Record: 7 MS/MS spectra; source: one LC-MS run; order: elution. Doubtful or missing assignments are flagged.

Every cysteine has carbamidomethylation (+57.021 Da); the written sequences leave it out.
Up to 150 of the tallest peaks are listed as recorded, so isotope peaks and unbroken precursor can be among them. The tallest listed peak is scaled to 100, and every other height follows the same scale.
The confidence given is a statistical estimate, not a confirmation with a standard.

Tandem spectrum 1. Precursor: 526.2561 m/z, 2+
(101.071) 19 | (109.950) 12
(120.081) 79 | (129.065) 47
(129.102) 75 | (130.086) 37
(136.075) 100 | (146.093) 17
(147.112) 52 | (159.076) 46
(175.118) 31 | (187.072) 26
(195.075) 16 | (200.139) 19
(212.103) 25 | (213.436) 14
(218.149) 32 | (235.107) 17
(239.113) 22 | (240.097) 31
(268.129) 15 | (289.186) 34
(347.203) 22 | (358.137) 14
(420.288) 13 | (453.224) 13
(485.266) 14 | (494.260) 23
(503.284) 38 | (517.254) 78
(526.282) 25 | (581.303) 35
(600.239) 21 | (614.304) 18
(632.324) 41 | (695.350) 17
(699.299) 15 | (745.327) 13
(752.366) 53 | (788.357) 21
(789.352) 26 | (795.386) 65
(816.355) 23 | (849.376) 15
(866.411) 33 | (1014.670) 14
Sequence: QQYES(fo)VAAK
How sure: probable
Modifications: formylation on S5
Precursor mass error: -0.5 ppm
Cleavages seen: 6 of 8
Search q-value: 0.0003
Species: Mus musculus
Order taken from the database: S5-V6
Ions assigned:
147.112,y1
218.149,y2
289.186,y3
503.284,y5
632.324,y6
795.386,y7
129.102,y1-H2O
130.086,y1-NH3
200.139,y2-H2O
485.266,y5-H2O
453.224,y8-H2O++
239.113,b2-H2O
240.097,b2-NH3
816.355,b7-H2O
101.071,a1
517.254,precursor-H2O++
136.075,imm. Y

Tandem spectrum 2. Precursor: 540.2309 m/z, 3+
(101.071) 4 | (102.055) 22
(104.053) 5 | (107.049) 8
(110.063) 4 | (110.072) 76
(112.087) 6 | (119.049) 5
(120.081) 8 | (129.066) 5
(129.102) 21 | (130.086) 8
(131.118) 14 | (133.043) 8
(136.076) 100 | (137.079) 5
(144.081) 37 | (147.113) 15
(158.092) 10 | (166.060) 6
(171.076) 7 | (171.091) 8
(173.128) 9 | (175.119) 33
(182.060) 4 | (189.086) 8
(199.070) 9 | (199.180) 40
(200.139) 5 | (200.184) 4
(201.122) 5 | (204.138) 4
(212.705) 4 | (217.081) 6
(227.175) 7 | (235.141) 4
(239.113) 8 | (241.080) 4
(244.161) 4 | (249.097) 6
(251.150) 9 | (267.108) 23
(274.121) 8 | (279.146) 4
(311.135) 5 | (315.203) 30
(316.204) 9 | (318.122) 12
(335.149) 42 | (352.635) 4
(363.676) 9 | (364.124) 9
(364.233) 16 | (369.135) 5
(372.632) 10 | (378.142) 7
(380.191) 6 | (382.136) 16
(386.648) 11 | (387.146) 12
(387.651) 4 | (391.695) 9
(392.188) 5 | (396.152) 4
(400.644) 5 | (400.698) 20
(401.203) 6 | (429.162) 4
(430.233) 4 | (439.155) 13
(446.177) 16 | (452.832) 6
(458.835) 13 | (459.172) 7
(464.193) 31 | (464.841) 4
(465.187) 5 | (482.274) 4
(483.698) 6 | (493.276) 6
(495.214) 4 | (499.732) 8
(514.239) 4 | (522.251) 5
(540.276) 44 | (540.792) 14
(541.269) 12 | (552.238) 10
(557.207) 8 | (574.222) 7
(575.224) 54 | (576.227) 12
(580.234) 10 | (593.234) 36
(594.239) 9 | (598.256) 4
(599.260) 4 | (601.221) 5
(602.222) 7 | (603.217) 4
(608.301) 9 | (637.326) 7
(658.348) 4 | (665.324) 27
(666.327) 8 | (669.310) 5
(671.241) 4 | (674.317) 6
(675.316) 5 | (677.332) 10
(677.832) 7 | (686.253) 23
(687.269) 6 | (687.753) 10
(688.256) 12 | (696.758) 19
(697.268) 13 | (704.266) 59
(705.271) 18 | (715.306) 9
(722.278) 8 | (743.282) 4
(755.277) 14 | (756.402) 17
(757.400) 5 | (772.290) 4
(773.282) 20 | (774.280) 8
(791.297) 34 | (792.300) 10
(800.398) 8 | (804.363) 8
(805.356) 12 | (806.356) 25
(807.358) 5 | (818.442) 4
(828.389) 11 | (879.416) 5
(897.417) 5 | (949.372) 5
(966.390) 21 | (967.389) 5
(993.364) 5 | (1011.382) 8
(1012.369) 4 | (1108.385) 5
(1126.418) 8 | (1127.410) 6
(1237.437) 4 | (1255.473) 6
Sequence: IIHEDGYSE(-h2o)EECR
How sure: uncertain
Alternative assignments: IIHEDGYSEE(-h2o)ECR (outside chance); IIHEDGYS(-h2o)EEECR (outside chance)
Positional isomers that this scan does not fully resolve.
Species: Mus musculus
Ions assigned, assuming the first:
175.119,y1
335.149,y2
464.193,y3
593.234,y4
704.266,y5
352.635,y5++
791.297,y6
396.152,y6++
1011.382,y8
1126.418,y9
696.758,y11++
464.841,y11+++
227.175,b2
364.233,b3
493.276,b4
608.301,b5
665.324,b6
828.389,b7
158.092,y1-NH3
318.122,y2-NH3
446.177,y3-H2O
575.224,y4-H2O
686.253,y5-H2O
773.282,y6-H2O
387.146,y6-H2O++
993.364,y8-H2O
1237.437,y10-H2O
687.753,y11-H2O++
199.180,a2
637.326,a6
171.076,internal-SE(-h2o)-CO
199.070,internal-SE(-h2o)
239.113,internal-HE-CO
241.080,internal-E(-h2o)E
249.097,internal-HE-H2O
251.150,internal-IH
267.108,internal-HE
364.124,internal-HED-H2O
380.191,internal-IHE
382.136,internal-HED
439.155,internal-HEDG
102.055,imm. E
110.072,imm. H
112.087,imm. R-NH3
133.043,imm. C(cam)
136.076,imm. Y
137.079,imm. Y isotope
200.184,a2 isotope
387.651,y6-H2O++ isotope
576.227,y4-H2O isotope
594.239,y4 isotope
666.327,b6 isotope
688.256,y11-H2O++ isotope
705.271,y5 isotope
774.280,y6-H2O isotope
792.300,y6 isotope

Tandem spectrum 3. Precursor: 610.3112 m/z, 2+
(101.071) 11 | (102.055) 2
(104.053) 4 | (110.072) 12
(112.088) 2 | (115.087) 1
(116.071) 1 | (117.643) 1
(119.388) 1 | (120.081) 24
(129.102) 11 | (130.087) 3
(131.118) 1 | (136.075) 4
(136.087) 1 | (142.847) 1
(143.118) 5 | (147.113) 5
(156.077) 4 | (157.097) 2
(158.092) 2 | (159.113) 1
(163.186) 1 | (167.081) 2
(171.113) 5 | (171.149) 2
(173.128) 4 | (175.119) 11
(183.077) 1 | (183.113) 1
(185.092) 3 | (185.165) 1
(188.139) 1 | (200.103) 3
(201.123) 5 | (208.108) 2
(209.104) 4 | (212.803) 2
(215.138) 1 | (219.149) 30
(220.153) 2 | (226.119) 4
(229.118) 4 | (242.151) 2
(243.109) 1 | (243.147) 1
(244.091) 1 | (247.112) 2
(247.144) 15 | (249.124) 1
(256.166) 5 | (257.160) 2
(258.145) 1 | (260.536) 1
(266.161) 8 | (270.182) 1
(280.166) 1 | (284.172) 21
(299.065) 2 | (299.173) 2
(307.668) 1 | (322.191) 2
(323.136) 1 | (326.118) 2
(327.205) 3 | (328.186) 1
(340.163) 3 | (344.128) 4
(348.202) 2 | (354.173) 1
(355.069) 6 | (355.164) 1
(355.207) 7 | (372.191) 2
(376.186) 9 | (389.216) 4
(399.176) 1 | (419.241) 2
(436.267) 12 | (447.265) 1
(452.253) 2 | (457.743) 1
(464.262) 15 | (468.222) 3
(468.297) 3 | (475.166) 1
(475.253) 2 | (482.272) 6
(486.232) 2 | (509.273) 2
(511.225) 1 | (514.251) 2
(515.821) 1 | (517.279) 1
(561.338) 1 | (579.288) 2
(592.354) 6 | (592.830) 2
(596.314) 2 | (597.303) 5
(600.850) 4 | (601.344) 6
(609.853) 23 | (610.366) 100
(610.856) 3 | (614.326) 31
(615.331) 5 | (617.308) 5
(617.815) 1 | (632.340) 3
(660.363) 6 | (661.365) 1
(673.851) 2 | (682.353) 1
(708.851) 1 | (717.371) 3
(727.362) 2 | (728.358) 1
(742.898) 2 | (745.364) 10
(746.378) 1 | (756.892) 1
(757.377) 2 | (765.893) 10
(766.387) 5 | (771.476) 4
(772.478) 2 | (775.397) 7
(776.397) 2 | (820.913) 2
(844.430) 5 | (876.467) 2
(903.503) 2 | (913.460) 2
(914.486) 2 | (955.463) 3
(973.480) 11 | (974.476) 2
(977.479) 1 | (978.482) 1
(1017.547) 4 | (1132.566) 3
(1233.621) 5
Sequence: FVEVMPQNQK
How sure: secure
Modifications: none
Precursor mass error: +0.9 ppm
Cleavages seen: 7 of 9
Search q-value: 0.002
Species: Mus musculus
Order taken from the database: F1-V2, N8-Q9
Ions assigned:
147.113,y1
389.216,y3
517.279,y4
614.326,y5
307.668,y5++
745.364,y6
844.430,y7
973.480,y8
247.144,b2
376.186,b3
475.253,b4
129.102,y1-H2O
130.087,y1-NH3
257.160,y2-H2O
258.145,y2-NH3
372.191,y3-NH3
597.303,y5-NH3
955.463,y8-H2O
219.149,a2
328.186,internal-VEV
340.163,internal-PQN
468.222,internal-PQNQ
101.071,imm. Q
102.055,imm. E
104.053,imm. M
120.081,imm. F
220.153,a2 isotope
615.331,y5 isotope
974.476,y8 isotope

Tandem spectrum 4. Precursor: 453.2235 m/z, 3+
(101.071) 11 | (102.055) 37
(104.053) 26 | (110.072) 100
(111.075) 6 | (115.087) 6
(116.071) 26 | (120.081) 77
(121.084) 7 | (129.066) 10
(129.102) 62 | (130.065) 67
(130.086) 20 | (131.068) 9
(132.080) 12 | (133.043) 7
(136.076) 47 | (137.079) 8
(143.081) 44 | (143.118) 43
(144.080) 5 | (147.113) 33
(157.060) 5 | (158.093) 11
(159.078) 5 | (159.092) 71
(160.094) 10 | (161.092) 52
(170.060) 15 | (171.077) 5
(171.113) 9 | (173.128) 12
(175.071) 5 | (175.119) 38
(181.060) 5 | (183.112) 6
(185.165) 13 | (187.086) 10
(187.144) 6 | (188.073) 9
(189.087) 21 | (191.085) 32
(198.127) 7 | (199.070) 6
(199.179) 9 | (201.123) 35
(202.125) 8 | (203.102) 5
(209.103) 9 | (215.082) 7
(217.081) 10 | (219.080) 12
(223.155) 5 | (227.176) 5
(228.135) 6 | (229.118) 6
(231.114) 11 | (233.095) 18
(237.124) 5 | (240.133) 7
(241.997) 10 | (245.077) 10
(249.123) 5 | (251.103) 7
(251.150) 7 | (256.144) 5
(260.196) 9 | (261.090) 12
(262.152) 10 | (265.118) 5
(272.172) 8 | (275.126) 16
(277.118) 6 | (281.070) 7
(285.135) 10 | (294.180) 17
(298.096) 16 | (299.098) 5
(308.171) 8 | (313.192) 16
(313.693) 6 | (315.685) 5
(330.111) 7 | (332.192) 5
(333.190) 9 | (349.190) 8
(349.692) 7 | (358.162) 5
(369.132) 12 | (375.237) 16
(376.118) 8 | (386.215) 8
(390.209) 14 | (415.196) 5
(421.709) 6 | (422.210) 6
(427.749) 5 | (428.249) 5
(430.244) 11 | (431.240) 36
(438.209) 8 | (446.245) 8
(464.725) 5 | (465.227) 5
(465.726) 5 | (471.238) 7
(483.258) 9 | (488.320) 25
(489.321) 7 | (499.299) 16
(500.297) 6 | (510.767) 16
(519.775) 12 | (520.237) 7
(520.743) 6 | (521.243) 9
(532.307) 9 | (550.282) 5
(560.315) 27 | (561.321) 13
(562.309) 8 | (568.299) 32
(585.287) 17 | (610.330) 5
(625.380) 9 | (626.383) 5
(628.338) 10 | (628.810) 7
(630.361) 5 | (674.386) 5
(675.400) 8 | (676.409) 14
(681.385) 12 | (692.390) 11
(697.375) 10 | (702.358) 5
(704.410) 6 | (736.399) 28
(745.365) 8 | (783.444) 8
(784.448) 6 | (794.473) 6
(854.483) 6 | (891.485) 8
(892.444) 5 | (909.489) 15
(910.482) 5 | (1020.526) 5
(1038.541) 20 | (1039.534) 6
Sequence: TSMES(fo)LIHHFK
How sure: probable
Modifications: formylation on S5
Precursor mass error: -0.7 ppm
Cleavages seen: 10 of 10
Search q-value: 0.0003
Species: Mus musculus
Order taken from the database: none
Ions assigned:
147.113,y1
294.180,y2
431.240,y3
568.299,y4
681.385,y5
794.473,y6
909.489,y7
1038.541,y8
519.775,y8++
585.287,y9++
628.810,y10++
189.087,b2
129.102,y1-H2O
130.086,y1-NH3
891.485,y7-H2O
446.245,y7-H2O++
1020.526,y8-H2O
510.767,y8-H2O++
171.077,b2-H2O
161.092,a2
358.162,internal-ES(fo)L
376.118,internal-MES(fo)
102.055,imm. E
104.053,imm. M
110.072,imm. H
120.081,imm. F
111.075,imm. H isotope
121.084,imm. F isotope

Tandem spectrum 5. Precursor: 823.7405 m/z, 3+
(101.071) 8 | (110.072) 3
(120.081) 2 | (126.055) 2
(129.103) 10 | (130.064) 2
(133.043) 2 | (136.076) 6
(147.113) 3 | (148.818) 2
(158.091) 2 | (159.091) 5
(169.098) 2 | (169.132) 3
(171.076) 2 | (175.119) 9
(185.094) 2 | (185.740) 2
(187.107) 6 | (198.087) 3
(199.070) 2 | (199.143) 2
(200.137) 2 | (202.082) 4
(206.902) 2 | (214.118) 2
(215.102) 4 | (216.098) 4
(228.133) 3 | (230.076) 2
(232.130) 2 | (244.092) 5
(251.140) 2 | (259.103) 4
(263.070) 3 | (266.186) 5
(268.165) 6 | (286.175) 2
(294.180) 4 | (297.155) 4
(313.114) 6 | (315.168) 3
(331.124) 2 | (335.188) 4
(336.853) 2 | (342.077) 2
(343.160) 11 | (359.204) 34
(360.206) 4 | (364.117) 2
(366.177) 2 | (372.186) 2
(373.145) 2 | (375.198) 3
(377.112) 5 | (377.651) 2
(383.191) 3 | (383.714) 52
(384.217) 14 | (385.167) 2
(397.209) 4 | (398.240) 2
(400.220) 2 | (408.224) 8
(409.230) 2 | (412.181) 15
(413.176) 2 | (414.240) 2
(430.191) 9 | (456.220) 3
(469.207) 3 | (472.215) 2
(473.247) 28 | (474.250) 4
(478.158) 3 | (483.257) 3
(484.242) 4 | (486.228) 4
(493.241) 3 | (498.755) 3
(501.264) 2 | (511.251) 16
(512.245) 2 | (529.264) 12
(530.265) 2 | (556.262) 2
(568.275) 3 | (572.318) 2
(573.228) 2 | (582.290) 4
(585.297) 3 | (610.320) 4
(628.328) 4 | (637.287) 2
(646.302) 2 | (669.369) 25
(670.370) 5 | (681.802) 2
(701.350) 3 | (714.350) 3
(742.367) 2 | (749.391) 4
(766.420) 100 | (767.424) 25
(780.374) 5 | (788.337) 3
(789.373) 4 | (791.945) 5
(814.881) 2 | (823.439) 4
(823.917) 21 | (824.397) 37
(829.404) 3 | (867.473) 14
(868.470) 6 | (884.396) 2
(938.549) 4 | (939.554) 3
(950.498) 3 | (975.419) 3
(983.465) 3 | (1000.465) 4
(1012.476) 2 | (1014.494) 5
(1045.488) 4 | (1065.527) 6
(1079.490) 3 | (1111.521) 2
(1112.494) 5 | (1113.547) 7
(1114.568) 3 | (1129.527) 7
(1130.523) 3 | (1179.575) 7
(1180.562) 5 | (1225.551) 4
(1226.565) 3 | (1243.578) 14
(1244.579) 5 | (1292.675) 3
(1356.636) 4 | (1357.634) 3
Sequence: VDQSVVNSGNLLNDM(ox)TPPVNPSR
How sure: secure
Modifications: oxidation on M15
Precursor mass error: +1.3 ppm
Cleavages seen: 19 of 22
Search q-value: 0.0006
Species: Mus musculus
Order taken from the database: V1-D2, G9-N10, P21-S22
Ions assigned:
175.119,y1
359.204,y3
473.247,y4
572.318,y5
669.369,y6
335.188,y6++
766.420,y7
383.714,y7++
867.473,y8
1014.494,y9
1129.527,y10
1243.578,y11
1356.636,y12
215.102,b2
343.160,b3
430.191,b4
529.264,b5
628.328,b6
742.367,b7
829.404,b8
1000.465,b10
1113.547,b11
158.091,y1-NH3
456.220,y4-NH3
749.391,y7-NH3
375.198,y7-NH3++
950.498,y9-CH4SO
498.755,y9-H2O++
1065.527,y10-CH4SO
1111.521,y10-H2O
1112.494,y10-NH3
556.262,y10-H2O++
1179.575,y11-CH4SO
1225.551,y11-H2O
412.181,b4-H2O
511.251,b5-H2O
610.320,b6-H2O
187.107,a2
315.168,a3
501.264,a5
185.094,internal-PS
198.087,internal-QS-H2O
199.143,internal-VV
200.137,internal-NL-CO
202.082,internal-NS
214.118,internal-VN
216.098,internal-QS
228.133,internal-NL
230.076,internal-ND
244.092,internal-DQ
259.103,internal-NSG
263.070,internal-DM(ox)
268.165,internal-SVV-H2O
286.175,internal-SVV
294.180,internal-PPV
313.114,internal-DQS-H2O
331.124,internal-DQS
364.117,internal-DM(ox)T
372.186,internal-SGNL
373.145,internal-NSGN
377.112,internal-NDM(ox)
398.240,internal-GNLL
400.220,internal-SVVN
408.224,internal-PPVN
478.158,internal-NDM(ox)T
101.071,imm. Q
360.206,y3 isotope
384.217,y7++ isotope
409.230,internal-PPVN isotope
474.250,y4 isotope
530.265,b5 isotope
670.370,y6 isotope
767.424,y7 isotope
868.470,y8 isotope
1130.523,y10 isotope
1226.565,y11-H2O isotope
1244.579,y11 isotope
1357.634,y12 isotope

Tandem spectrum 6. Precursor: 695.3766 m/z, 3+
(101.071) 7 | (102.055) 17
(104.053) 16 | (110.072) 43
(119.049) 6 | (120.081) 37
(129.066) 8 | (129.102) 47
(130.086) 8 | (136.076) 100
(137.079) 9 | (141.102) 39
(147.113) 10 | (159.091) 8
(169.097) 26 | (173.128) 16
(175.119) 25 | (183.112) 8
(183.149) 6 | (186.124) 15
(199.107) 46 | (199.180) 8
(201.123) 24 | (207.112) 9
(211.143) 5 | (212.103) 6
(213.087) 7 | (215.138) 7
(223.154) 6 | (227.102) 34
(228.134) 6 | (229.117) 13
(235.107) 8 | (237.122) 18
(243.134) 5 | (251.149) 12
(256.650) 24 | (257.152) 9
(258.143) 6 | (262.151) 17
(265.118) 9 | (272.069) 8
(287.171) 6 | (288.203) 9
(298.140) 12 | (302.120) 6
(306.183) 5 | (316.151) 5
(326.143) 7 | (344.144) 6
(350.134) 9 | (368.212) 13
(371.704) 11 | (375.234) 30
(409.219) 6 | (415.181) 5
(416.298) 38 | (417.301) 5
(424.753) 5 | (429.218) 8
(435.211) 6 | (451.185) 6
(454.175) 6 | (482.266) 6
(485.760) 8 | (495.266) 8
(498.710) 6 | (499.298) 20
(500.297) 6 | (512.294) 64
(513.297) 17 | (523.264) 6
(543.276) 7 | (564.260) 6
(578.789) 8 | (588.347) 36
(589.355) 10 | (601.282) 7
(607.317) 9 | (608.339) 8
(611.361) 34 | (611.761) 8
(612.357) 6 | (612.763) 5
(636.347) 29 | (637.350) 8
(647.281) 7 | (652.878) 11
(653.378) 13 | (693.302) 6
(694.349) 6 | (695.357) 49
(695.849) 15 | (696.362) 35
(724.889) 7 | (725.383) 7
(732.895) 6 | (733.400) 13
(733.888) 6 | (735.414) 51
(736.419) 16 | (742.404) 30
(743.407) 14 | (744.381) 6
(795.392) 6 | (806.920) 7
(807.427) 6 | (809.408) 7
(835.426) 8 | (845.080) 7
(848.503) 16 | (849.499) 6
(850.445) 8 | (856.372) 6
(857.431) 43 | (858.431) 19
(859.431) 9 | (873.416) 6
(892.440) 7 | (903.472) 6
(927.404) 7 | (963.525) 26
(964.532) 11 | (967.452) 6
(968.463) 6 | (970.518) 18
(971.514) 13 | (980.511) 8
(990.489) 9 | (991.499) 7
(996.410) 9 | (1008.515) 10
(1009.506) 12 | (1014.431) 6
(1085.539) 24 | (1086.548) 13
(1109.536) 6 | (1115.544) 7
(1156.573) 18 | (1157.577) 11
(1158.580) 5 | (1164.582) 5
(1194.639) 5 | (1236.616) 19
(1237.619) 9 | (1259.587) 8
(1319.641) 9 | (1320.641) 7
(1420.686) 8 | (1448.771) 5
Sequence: GAVGTHLPTSSLDIFGDLRK
How sure: secure
Modifications: none
Precursor mass error: +0.8 ppm
Cleavages seen: 12 of 19
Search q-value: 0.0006
Species: Mus musculus
Order taken from the database: G1-A2, G4-H6, T9-S11, G16-D17, L18-R19
Ions assigned:
147.113,y1
416.298,y3
588.347,y5
735.414,y6
368.212,y6++
848.503,y7
424.753,y7++
963.525,y8
482.266,y8++
1448.771,y13
724.889,y13++
129.066,b2
228.134,b3
523.264,b6
636.347,b7
733.400,b8
1008.515,b11
1236.616,b13
129.102,y1-H2O
130.086,y1-NH3
903.472,b10-H2O
101.071,a2
495.266,a6
980.511,a11
258.143,internal-VGT
298.140,internal-SLD-H2O
316.151,internal-SLD
409.219,internal-GTHL
601.282,internal-PTSSLD
110.072,imm. H
120.081,imm. F
417.301,y3 isotope
589.355,y5 isotope
637.350,b7 isotope
736.419,y6 isotope
849.499,y7 isotope
964.532,y8 isotope
1237.619,b13 isotope

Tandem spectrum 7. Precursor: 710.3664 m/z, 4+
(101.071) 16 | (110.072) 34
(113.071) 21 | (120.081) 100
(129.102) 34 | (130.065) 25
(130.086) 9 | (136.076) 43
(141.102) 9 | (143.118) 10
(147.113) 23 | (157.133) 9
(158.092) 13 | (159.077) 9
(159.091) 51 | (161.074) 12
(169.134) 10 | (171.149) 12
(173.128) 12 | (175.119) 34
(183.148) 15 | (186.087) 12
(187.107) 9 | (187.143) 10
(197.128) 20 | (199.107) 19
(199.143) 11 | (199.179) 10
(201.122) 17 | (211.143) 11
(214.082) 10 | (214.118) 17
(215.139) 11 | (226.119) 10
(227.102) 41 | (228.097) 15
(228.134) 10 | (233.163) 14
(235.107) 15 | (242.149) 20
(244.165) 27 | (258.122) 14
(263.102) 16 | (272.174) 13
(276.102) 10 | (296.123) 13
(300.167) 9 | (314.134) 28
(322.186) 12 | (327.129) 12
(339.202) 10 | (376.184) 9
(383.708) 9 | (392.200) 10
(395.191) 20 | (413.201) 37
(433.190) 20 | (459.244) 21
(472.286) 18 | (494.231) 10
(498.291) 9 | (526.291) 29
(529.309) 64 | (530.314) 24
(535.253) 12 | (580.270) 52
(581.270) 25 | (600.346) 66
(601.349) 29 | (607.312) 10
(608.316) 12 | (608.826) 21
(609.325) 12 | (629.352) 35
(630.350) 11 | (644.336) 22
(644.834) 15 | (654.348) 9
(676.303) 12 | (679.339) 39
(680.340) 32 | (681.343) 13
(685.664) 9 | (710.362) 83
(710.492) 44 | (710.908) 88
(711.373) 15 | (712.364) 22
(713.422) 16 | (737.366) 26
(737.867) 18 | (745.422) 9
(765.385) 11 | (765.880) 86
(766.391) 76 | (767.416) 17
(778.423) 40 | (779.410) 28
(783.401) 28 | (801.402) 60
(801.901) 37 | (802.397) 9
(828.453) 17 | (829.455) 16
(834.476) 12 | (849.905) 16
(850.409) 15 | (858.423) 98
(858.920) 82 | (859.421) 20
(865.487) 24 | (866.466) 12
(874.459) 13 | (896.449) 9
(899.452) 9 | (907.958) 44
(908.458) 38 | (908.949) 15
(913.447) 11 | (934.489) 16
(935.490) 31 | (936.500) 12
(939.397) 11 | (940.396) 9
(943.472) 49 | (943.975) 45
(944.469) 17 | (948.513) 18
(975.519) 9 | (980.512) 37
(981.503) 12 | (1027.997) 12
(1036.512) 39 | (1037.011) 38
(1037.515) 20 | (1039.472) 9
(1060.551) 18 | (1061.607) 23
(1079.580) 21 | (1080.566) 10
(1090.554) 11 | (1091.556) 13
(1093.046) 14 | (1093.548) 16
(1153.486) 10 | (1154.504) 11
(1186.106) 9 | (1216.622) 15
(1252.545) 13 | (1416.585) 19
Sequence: AGLPESVIWAVNAGGEAHVDVHGIHFR
How sure: secure
Modifications: none
Precursor mass error: +0.1 ppm
Cleavages seen: 21 of 26
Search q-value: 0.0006
Species: Mus musculus
Order taken from the database: A1-L3, S6-V7, G15-E16, G23-I24
Ions assigned:
175.119,y1
322.186,y2
459.244,y3
629.352,y5
383.708,y6++
865.487,y7
980.512,y8
1079.580,y9
1216.622,y10
608.826,y10++
644.336,y11++
737.366,y13++
765.880,y14++
801.402,y15++
858.423,y16++
907.958,y17++
943.472,y18++
1036.512,y19++
1093.046,y20++
1186.106,y22++
242.149,b3
339.202,b4
654.348,b7
767.416,b8
158.092,y1-NH3
849.905,y16-NH3++
899.452,y17-NH3++
1027.997,y19-NH3++
935.490,b9-H2O
101.071,a2
710.362,precursor++++
183.148,internal-LP-CO
186.087,internal-NA
187.107,internal-SV
199.107,internal-PE-CO
211.143,internal-LP
214.118,internal-VN
227.102,internal-PE
258.122,internal-WA
272.174,internal-IW-CO
296.123,internal-PES-H2O
300.167,internal-IW
314.134,internal-PES
413.201,internal-PESV
712.364,internal-PESVIW
110.072,imm. H
120.081,imm. F
159.091,imm. W
609.325,y10++ isotope
630.350,y5 isotope
644.834,y11++ isotope
737.867,y13++ isotope
801.901,y15++ isotope
802.397,y15++ 2nd isotope
850.409,y16-NH3++ isotope
858.920,y16++ isotope
859.421,y16++ 2nd isotope
908.458,y17++ isotope
936.500,b9-H2O isotope
943.975,y18++ isotope
944.469,y18++ 2nd isotope
1037.011,y19++ isotope
1037.515,y19++ 2nd isotope
1093.548,y20++ isotope

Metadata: Biological source: Mus musculus. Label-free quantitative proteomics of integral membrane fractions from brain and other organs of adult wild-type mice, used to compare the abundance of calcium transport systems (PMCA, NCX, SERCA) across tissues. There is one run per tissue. Cleaved with trypsin.